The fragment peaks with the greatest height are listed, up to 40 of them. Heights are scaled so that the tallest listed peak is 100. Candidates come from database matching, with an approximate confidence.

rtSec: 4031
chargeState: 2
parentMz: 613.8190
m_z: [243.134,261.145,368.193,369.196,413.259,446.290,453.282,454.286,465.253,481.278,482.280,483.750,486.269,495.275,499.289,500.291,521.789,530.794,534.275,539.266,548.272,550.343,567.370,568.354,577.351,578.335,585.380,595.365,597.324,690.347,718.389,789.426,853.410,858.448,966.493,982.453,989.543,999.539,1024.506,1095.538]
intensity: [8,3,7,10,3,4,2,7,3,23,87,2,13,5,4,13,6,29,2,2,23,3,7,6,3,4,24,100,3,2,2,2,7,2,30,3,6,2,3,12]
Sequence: FLKADDYIEI
Chance of being right: 90%
Alternatives: none close
Mods: none
Formula: C58H87N11O18
Calculated mass: 1225.6231 Da
Error: +0.3 ppm
Matched intensity: 19%
Bonds covered: 4 of 9
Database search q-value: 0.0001
Protein: Deoxynucleoside triphosphate triphosphohydrolase SAMHD1 (SAMHD1, Q9Y3Z3)
Taxon: Homo sapiens
Order not fixed by the main ion series: F1-D6
Peak annotations: 261.145 y2+, 690.347 b6+, 853.410 b7+, 966.493 b8+, 483.750 b8++, 1095.538 b9+, 548.272 b9++, 243.134 y2-H2O+, 539.266 b9-H2O++

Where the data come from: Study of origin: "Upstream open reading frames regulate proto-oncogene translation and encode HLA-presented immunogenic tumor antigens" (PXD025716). The analysed material came from Homo sapiens. Conditions of this sample: material: CD34-enriched hematopoietic progenitor cells from mobilized blood; clinical group: benign (no hematological malignancy); extract: HLA class I peptides (W6/32 immunoaffinity); method: nano-LC-MS/MS, Orbitrap Fusion Lumos, CID, positive. Data were acquired on peptides that had not been treated with a protease. Fragmented using CID.